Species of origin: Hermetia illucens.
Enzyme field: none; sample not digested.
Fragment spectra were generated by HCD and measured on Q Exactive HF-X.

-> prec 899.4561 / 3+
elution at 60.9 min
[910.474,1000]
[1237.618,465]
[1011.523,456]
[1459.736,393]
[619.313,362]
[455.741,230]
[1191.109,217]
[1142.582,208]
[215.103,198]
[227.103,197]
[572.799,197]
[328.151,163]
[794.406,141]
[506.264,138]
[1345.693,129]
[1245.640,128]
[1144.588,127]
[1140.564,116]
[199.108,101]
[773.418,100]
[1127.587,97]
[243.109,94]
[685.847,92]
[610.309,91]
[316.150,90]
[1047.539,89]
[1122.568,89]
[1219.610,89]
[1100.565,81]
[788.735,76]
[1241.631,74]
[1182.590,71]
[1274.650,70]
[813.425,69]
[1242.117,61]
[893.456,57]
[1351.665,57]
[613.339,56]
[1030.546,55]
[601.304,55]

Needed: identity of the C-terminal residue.
Histidine, symbol H.

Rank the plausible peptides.
VDTPPNFRSIFANPETPAERITSH - 99%

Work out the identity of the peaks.
TP internal	199.108
b2	215.103
PE internal	227.103
y2	243.109
b3	316.150
PET internal	328.151
y8²⁺	455.741
y9²⁺	506.264
y11-H2O²⁺	610.309
y5	613.339
y11²⁺	619.313
y21³⁺	794.406
y7	813.425
p-H2O³⁺	893.456
y8	910.474
y9	1011.523
b10	1127.587
y10	1140.564
y20²⁺	1142.582
y21-NH3²⁺	1182.590
y21²⁺	1191.109
y11-H2O	1219.610
y11	1237.618
y22²⁺	1241.631
b11	1274.650
b12	1345.693
y12	1351.665
b13	1459.736